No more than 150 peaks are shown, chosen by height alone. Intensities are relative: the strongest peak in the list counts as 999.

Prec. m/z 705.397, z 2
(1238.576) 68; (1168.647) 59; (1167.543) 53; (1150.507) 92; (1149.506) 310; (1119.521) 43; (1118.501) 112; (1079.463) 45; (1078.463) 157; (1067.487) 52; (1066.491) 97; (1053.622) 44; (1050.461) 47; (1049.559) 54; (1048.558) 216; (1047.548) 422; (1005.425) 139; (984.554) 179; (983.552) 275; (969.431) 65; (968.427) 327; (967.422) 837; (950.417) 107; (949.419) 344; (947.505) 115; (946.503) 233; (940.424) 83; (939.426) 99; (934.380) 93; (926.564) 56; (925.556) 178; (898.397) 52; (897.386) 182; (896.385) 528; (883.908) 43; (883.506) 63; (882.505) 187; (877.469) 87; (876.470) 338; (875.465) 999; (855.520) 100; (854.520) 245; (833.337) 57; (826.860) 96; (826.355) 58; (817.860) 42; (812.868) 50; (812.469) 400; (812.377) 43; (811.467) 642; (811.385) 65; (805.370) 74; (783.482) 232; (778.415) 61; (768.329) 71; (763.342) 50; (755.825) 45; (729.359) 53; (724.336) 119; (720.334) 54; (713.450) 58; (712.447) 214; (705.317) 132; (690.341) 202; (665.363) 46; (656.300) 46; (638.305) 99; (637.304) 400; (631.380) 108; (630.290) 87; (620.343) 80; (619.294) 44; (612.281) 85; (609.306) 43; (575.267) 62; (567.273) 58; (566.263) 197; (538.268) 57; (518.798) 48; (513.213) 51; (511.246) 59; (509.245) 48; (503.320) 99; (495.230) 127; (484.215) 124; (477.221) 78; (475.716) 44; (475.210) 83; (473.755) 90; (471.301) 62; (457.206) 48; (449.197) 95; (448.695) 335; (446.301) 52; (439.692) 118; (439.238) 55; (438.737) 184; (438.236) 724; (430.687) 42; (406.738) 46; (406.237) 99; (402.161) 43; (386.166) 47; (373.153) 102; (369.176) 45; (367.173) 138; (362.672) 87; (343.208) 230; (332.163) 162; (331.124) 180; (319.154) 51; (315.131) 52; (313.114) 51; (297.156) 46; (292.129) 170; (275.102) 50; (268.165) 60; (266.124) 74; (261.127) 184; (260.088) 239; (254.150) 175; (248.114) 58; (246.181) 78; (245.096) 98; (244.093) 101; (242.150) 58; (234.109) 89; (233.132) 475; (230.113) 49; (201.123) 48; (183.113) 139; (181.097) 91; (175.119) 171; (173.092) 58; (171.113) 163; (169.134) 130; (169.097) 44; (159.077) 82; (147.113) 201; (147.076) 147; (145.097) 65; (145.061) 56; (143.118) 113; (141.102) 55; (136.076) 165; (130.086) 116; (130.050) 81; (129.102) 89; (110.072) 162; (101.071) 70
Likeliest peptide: VAADQAAAGALKPAR (strong, 90%)
Elemental formula: C60H104N20O19
Monoisotopic mass: 1408.7787 Da
Backbone bonds with an ion: 10 of 14
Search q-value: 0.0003
Organism: Mycobacterium tuberculosis
Order not shown by the fragments: V1-A2, G9-L11, P13-A14
Ions assigned:
mz,ion
101.071,immonium Q
143.118,a2
171.113,b2
175.119,y1
242.150,b3
343.208,y3
471.301,y4
518.798,y11-NH3^2
620.343,y13^2
712.447,y7
713.450,y7 M+1
783.482,y8
854.520,y9
855.520,y9 M+1
925.556,y10
926.564,y10 M+1
1053.622,y11
1168.647,y12
Apparently also in the isolation window: GAHTGAAASGDAVTAPM(ox)QGTVVK (3+), giving y1 147.113, y2 246.181, b3 266.124, b4 367.173, b6 495.230, y5 503.320, y6 631.380, b8 637.304, b9 724.336, y7 778.415, y8 875.465, b11 896.385, y9 946.503, b12 967.422, y10 1047.548, b13 1066.491, b14 1167.543, b15 1238.576

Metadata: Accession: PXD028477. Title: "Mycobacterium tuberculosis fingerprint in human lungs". The study's record names Homo sapiens and Mycobacterium tuberculosis H37Rv. Experimental condition: material: exhaled breath condensate; extract: total protein, trypsin digest. Enzyme used for proteolysis: trypsin. The mass spectrometer was Q Exactive HF-X.